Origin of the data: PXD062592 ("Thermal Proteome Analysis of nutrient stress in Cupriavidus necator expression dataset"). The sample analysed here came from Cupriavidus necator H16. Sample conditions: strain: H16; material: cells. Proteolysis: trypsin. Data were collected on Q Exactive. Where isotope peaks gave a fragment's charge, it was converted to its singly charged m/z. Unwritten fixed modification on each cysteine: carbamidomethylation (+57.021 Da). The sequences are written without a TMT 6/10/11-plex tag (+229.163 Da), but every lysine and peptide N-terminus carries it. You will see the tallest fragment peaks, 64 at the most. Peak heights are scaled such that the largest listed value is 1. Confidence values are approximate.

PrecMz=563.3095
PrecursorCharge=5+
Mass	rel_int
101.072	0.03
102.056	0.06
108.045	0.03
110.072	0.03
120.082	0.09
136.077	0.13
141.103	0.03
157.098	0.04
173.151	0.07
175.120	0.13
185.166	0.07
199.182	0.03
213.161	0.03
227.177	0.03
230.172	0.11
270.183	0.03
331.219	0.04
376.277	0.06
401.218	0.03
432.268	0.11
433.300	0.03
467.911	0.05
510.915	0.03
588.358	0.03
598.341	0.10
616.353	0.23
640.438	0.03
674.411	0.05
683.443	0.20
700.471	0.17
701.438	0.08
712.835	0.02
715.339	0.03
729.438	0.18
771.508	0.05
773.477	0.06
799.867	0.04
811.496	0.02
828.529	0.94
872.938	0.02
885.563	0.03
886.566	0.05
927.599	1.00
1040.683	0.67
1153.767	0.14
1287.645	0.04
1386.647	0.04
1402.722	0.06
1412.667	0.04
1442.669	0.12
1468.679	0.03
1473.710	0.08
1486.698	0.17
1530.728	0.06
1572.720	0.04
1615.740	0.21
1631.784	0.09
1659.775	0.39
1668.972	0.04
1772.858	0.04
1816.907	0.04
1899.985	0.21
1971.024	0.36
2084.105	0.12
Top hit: TTPSIIAYMEDGEILVGAPAKR plus a sodium ion in place of a proton (+21.982 Da), site not determined
Chance of being right: 90%
Lower-ranked matches: n/a
Protein match: Chaperone protein DnaK (dnaK, Q0K757)
Location: 35-56
Protein's organism: Cupriavidus necator
Fragment assignments:
immonium E 102.056
immonium Y 136.077
internal VG 157.098
y1 175.120
internal LV-CO 185.166
internal II-CO 199.182
internal LV 213.161
internal II 227.177
whole tag 230.172
internal LVG 270.183
b1 331.219
b2 432.268
a4 588.358
b4-H2O 598.341
b4 616.353
y4-NH3 683.443
y4 700.471
a5 701.438
b5 729.438
y5 771.508
y6-NH3 811.496
y6 828.529
y7 927.599
y8 1040.683
y9 1153.767
b11 1473.710
b12 1530.728
a13 1631.784
b13 1659.775
b14 1772.858
y15 1899.985
y16 1971.024
y17 2084.105